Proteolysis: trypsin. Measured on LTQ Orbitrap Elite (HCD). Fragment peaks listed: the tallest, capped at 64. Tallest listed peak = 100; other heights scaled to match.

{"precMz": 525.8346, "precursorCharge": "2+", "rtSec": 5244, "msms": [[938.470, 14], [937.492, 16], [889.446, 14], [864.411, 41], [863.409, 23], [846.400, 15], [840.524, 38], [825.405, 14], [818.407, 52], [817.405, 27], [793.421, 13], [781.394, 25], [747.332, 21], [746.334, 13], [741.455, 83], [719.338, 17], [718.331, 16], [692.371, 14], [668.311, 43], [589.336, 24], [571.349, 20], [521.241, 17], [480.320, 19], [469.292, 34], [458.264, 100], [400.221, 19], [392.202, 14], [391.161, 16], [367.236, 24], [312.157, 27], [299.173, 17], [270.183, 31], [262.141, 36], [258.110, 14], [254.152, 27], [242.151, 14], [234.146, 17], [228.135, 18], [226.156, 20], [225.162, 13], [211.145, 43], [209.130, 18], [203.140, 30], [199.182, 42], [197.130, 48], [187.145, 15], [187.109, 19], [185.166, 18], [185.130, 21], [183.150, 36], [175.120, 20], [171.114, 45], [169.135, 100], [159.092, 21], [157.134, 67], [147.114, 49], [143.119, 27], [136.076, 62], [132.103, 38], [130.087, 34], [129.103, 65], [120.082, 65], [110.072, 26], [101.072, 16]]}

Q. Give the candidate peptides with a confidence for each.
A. LPVGILPVDK
ID confidence: 99%

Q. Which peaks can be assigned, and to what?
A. 147.114 y1, 262.141 y2, 458.264 y4, 571.349 y5, 741.455 y7, 840.524 y8, 469.292 y9 2+, 211.145 b2, 367.236 b4, 480.320 b5, 129.103 y1-H2O, 130.087 y1-NH3, 183.150 a2, 254.152 int(PVG), 270.183 int(VGI), 312.157 int(PVD)

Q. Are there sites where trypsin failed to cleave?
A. There are none.